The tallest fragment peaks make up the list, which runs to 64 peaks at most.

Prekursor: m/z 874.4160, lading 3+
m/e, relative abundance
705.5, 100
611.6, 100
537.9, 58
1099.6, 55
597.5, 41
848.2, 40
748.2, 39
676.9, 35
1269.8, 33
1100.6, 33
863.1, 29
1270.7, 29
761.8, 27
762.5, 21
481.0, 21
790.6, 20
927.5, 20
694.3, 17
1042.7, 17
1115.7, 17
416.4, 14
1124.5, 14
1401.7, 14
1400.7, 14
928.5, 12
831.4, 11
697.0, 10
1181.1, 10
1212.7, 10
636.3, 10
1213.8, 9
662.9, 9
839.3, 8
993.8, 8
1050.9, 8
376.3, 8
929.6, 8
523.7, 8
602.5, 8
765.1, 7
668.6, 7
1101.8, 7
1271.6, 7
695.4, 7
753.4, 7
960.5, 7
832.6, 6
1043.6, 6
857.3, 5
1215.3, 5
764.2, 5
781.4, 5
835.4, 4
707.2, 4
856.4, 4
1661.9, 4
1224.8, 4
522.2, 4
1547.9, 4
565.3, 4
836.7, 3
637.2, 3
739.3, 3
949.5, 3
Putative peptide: [+229.1629]-TAYEHENFMGLGDYQNFLSR - 0.99
Modifications: a TMT 6/10/11-plex tag on the N-terminus
Elemental formula: C114[13C]4H170N29[15N]O36S
Mass error: +1.6 ppm
Intensity explained: 73%
Bonds covered: 14 of 19
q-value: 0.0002
Source protein: N-alpha-acetyltransferase 25 (PAPYR_5013, A0ABQ8UIZ6)
Taxon: Paratrimastix pyriformis
Precursor neutral mass: 2620.226 Da
Peaks accounted for: {"416.4": "b5++", "481.0": "b6++", "537.9": "b7++", "565.3": "b3+", "611.6": "b8++", "636.3": "y5+", "637.2": "y5+ isotope", "676.9": "b9++", "694.3": "b4+", "695.4": "b4+ isotope", "705.5": "b10++", "761.8": "b11++", "781.4": "b12-H2O++", "790.6": "b12++", "831.4": "b5+ or y14++", "839.3": "b13-H2O++ or b13-NH3++", "848.2": "b13++", "927.5": "y7+", "928.5": "y7+ isotope", "960.5": "b6+", "993.8": "b15++", "1042.7": "y8+", "1043.6": "y8+ isotope", "1050.9": "b16++", "1099.6": "y9+", "1100.6": "y9+ isotope", "1124.5": "b17++", "1212.7": "y10+", "1213.8": "y10+ isotope", "1269.8": "y11+", "1270.7": "y11+ isotope", "1400.7": "y12+", "1401.7": "y12+ isotope", "1547.9": "y13+", "1661.9": "y14+"}

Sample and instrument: The biological material was derived from Paratrimastix pyriformis. The study maps the subcellular proteome of the free-living anaerobic flagellate Paratrimastix pyriformis, which has reduced mitochondria, using LOPIT. Differential centrifugation fractions were TMT-labelled, pooled into one multiplex and split into high-pH reversed-phase fractions, to assign proteins to organelles including those of one-carbon folate metabolism. Conditions of this sample: material: cells; tmt channels: differential centrifugation subcellular fractions (LOPIT). Digestion of the proteins employed trypsin. Acquisition details: instrument Orbitrap Fusion, fragmentation CID. Expect fragment mass errors of up to 0.5 m/z.